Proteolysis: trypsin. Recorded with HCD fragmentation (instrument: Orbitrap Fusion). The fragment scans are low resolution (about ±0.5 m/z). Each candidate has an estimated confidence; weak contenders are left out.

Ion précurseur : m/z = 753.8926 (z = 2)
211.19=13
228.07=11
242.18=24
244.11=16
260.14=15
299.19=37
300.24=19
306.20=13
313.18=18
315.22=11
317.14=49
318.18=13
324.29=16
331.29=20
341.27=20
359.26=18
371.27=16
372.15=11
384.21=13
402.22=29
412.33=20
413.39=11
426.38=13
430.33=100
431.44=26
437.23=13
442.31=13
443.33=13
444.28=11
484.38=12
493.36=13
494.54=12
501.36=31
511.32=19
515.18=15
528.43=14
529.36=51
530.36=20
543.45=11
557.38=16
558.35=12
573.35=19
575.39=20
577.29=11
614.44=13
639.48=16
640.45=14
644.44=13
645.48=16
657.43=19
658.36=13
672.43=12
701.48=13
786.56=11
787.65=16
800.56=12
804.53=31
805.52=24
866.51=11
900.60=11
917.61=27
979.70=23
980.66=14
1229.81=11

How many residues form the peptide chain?
The peptide has 15 residues.

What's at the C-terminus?
Alanine (A).

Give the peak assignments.
260.14: y3 +VAA, 430.33: b4, 529.36: b5 +V, 657.43: b6 +Q, 804.53: b7 +F, 917.61: b8 +L, 242.18: y3-18, 412.33: b4-18, 511.32: b5-18, 639.48: b6-18, 786.56: b7-18, 900.60: b8-17, 402.22: a4, 501.36: a5, 299.19: b3-18 or y4-18, 317.14: b3 or y4, 431.44: b4 isotope, 530.36: b5 isotope

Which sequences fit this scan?
STQLVQFLADSGVAA (0.98)